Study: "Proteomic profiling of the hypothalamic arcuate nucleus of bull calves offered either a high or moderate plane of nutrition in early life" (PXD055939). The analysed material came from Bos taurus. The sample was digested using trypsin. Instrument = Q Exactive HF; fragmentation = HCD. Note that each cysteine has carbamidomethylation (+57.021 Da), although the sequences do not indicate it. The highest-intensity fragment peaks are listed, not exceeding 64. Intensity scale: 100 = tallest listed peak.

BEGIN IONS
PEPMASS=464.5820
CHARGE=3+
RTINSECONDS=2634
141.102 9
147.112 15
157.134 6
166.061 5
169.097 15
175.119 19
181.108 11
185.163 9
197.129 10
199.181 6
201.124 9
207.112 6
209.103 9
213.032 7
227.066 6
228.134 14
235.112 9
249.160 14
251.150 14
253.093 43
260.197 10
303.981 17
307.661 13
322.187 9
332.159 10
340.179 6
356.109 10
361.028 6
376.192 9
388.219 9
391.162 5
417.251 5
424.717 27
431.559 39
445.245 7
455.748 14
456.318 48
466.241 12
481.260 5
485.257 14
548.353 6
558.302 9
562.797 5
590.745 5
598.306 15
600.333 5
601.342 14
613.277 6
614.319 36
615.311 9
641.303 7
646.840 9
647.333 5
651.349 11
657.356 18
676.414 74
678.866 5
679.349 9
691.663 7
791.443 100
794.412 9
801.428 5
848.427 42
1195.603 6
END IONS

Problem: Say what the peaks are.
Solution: 147.112 y1 +K; 388.219 y4 +GPS; 614.319 y6 +PE; 307.661 y6++; 376.192 y7++ +H; 848.427 y8 +P; 424.717 y8++; 481.260 y9++ +L; 562.797 y10++ +Y; 1195.603 y11 +A; 598.306 y11++; 646.840 y12++ +P; 431.559 y12+++; 197.129 b2 +VP; 332.159 int. PAY; 445.245 int. PAYL

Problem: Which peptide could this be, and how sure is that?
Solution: VPAYLPHPEGPSK
Est. probability: 99%